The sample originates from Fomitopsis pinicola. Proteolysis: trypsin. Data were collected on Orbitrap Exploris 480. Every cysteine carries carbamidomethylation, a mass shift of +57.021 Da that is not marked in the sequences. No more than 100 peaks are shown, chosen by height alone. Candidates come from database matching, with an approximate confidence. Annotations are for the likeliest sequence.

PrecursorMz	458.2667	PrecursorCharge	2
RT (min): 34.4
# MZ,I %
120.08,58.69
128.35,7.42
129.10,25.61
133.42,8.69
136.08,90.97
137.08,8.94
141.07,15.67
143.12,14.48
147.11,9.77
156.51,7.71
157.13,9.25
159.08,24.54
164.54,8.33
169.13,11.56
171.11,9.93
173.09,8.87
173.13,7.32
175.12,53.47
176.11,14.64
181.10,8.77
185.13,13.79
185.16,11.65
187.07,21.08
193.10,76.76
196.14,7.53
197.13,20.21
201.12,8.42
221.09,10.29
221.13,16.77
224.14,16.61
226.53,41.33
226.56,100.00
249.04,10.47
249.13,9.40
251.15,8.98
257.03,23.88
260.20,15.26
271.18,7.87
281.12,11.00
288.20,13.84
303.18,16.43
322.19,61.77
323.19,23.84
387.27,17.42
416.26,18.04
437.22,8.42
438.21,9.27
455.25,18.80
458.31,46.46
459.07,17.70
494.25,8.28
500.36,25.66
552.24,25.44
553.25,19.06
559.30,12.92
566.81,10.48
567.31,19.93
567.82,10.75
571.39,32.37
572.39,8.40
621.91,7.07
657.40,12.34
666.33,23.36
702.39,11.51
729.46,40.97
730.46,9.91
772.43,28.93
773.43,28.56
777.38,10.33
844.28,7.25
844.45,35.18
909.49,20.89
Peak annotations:
- 175.12: y1 +R
- 288.20: y2 +I
- 387.27: y3 +V
- 500.36: y4 +L
- 571.39: y5 +A
- 729.46: y7 +GT
- 187.07: b2 +AD
- 271.18: y2-NH3
- 159.08: a2
- 730.46: y7 isotope
Best candidate: ADGTALVIR - firm, 99%
Mods: none
Theoretical neutral mass: 914.5185 Da
Mass error: +0.3 ppm
Intensity explained: 17%
Source protein: ER membrane protein complex subunit 1 (FOMPIDRAFT_1163474, S8E5L5)
Precursor neutral mass: 914.519 Da
Likely co-fragmented peptide: GYQLHDQILQR, 3+, precursor 457.58. Ions: b2 221.09, y2 303.18, y3 416.26, y5 657.40, y6 772.43, y7 909.49